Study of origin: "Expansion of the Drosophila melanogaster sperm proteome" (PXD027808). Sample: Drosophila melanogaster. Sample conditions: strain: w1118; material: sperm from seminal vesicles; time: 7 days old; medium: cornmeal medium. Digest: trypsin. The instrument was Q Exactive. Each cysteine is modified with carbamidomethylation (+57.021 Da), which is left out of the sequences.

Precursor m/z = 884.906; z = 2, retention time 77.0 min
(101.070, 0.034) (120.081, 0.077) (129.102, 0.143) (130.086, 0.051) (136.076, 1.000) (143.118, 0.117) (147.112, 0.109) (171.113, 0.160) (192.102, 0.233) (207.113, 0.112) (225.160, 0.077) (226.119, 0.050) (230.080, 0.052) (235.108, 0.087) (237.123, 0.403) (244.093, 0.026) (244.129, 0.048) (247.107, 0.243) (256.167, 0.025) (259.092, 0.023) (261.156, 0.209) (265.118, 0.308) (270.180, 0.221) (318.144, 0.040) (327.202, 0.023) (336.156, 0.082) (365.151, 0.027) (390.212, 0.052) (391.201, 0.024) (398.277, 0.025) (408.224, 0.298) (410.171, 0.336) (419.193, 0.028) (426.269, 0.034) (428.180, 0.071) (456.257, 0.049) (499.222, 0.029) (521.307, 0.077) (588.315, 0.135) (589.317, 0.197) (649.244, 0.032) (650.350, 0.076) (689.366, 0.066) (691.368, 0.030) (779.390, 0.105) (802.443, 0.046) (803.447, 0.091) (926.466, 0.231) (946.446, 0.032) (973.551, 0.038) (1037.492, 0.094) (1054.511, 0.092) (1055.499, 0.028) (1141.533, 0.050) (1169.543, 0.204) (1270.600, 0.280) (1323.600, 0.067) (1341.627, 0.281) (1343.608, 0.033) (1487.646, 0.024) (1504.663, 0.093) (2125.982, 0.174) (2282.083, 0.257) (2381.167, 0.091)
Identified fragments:
* 147.112 = y1+
* 261.156 = y2+
* 408.224 = y3+
* 521.307 = y4+
* 650.350 = y5+
* 779.390 = y6+
* 926.466 = y7+
* 1054.511 = y8+
* 1169.543 = y9+
* 1270.600 = y10+
* 1341.627 = y11+
* 265.118 = b2+
* 428.180 = b3+
* 499.222 = b4+
* 129.102 = y1-H2O+
* 130.086 = y1-NH3+
* 244.129 = y2-NH3+
* 390.212 = y3-H2O+
* 391.201 = y3-NH3+
* 1037.492 = y8-NH3+
* 247.107 = b2-H2O+
* 410.171 = b3-H2O+
* 237.123 = a2+
* 207.113 = internal-YA-CO
* 235.108 = internal-YA
* 244.093 = internal-DQ
* 259.092 = internal-EE
* 318.144 = internal-TYA-H2O
* 336.156 = internal-TYA
* 101.070 = immonium Q
* 120.081 = immonium F
* 136.076 = immonium Y
First choice: YTYATDQFEEIFNK
Certainty: firm
Mods: none; Calculated monoisotopic mass: 1767.7992 Da; Bond coverage: 12 of 13; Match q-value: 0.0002; Organism: Drosophila melanogaster; Order not shown by the fragments: Y1-T2